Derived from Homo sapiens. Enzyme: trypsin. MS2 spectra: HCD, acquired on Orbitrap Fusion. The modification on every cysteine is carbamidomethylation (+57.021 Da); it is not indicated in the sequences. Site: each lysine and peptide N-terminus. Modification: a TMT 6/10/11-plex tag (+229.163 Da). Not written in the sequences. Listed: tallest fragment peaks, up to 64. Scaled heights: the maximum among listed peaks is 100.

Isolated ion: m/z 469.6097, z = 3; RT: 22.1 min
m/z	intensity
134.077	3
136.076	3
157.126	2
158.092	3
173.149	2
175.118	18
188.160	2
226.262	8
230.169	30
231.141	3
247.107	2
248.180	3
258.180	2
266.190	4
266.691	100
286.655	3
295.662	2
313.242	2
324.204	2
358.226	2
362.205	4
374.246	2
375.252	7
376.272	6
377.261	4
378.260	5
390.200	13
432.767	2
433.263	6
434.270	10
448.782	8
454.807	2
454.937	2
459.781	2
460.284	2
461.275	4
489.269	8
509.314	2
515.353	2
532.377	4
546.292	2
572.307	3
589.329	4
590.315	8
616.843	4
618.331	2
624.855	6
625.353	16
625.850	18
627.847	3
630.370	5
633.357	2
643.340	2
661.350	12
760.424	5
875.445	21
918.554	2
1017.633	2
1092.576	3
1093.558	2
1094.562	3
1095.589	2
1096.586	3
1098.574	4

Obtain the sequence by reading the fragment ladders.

The precursor ion (m/z 469.6097, charge 3+) has a neutral mass of 1405.807 Da.

Series: y; read from: C-terminus; start: water plus a proton (19.018):
y1 175.118: +156.100 = R
y2 532.377: +357.259 = K(+229.16)
y(n) 918.554: +386.177 = a gap that this step does not resolve
y(n) 1017.633: +99.079 = V
End of the y ladder to MH+: 389.18 = C(+57.02) with the terminal +229.16

Stepping through the b ions from the N-terminus, beginning from a proton (1.007):
b1 390.200: +389.193 = C(+57.02) with the terminal +229.16
b2 489.269: +99.069 = V
b3 590.315: +101.046 = T
b4 661.350: +71.035 = A
b5 760.424: +99.074 = V
b6 875.445: +115.021 = D
Subtracting water and the last b ion from MH+: 513.36 = perhaps K(+229.16) + R (order unknown)

Peptide: CVTAVDKR | calculated mass: 1405.812 Da.

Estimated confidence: 99%
Peaks accounted for: 175.12 = y1 +R; 532.38 = y2 +K; 266.69 = y2++; 324.20 = y3++ +D; 918.55 = y6 +TAV; 459.78 = y6++; 1017.63 = y7 +V; 509.31 = y7++; 390.20 = b1 +C; 489.27 = b2 +V; 590.32 = b3 +T; 661.35 = b4 +A; 760.42 = b5 +V; 875.45 = b6 +D; 158.09 = y1-NH3; 515.35 = y2-NH3; 258.18 = y2-NH3++; 630.37 = y3-NH3; 572.31 = b3-H2O; 643.34 = b4-H2O; 362.21 = a1; 461.28 = a2; 633.36 = a4; 230.17 = tag ion; 460.28 = y6++ iso1